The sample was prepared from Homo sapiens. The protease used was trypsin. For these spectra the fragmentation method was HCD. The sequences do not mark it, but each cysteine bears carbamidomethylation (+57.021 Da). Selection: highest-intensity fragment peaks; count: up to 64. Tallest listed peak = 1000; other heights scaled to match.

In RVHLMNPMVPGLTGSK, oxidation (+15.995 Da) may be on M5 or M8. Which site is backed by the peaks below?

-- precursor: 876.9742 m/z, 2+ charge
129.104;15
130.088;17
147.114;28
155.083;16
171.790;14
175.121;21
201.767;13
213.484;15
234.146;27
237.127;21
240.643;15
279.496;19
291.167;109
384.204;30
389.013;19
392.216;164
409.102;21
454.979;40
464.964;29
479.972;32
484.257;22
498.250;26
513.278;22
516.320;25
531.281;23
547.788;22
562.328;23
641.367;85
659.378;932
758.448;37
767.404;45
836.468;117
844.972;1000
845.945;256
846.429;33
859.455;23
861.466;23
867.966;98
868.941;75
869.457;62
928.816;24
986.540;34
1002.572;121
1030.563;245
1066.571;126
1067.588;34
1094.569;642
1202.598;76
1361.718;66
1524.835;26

There is a fit between b6 at 767.404 and y10 at 986.540 and M5, and none between b6 at 767.404 and y10 at 986.540 and M8. The site is M5: RVHLM[Oxidation]NPMVPGLTGSK.

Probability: 99%
Annotated peaks: [(844.972, "precursor-64^2"), (659.378, "y7"), (1094.569, "b9"), (1030.563, "b9-64"), (392.216, "y4"), (1066.571, "a9"), (291.167, "y3"), (867.966, "precursor-18^2"), (641.367, "y7-18"), (1361.718, "b12"), (767.404, "b6"), (758.448, "y8"), (986.540, "y10"), (147.114, "y1"), (234.146, "y2"), (498.250, "b8^2"), (562.328, "y6"), (547.788, "b9^2"), (130.088, "y1-17"), (155.083, "int PG"), (129.104, "y1-18")]